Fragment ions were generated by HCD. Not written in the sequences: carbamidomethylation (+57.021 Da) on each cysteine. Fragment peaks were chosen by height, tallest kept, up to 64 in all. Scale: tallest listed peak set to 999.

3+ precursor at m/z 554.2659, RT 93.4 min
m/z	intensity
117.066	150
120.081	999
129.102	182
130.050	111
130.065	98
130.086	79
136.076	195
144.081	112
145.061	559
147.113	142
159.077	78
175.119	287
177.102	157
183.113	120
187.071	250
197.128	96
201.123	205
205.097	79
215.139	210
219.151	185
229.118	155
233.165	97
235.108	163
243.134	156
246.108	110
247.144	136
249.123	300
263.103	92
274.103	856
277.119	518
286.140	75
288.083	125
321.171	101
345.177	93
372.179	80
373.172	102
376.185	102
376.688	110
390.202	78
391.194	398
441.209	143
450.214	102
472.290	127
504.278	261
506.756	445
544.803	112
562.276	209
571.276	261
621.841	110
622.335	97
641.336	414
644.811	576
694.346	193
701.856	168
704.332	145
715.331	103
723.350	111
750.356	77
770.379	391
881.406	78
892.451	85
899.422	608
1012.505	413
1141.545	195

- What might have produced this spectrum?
  * SGEVFEIEEHISER (firm)

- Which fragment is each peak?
  * 120.081 = imm. F
* 274.103 = b3
* 899.422 = y7
* 644.811 = y10++
* 145.061 = b2
* 277.119 = int. FE
* 506.756 = y8++
* 641.336 = y5
* 1012.505 = y8
* 391.194 = y3
* 770.379 = y6
* 249.123 = int. FE-CO
* 175.119 = y1
* 571.276 = y9++
* 504.278 = y4
* 187.071 = int. GE
* 215.139 = int. EI-CO
* 562.276 = y9-H2O++
* 201.123 = int. IS
* 1141.545 = y9
* 694.346 = y11++
* 219.151 = int. VF-CO
* 243.134 = int. EI
* 229.118 = int. EV
* 117.066 = a2
* 441.209 = y7-H2O++
* 247.144 = int. VF
* 183.113 = int. IS-H2O
* 246.108 = a3
* 376.688 = y6-H2O++
* 450.214 = y7++
* 376.185 = int. EVF
* 373.172 = b4
* 321.171 = y5++
* 345.177 = a4
* 372.179 = int. EIE
* 159.077 = int. GE-CO
* 390.202 = int. FEI
* 881.406 = y7-H2O
* 750.356 = y12-NH3++
* 286.140 = int. GEV

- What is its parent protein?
  U4/U6 small nuclear ribonucleoprotein Prp4 (PRPF4, O43172), residues 69 to 82.

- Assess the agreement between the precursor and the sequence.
  Since the calculated m/z is 554.2653, the error works out to +1.1 ppm.

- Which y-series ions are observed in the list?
  y1, y3, y4, y5, y6, y7, y8, y9, y10 and y11.

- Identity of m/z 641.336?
  At m/z 641.336: y5, corresponding to the last 5 residues (HISER), charge 1+.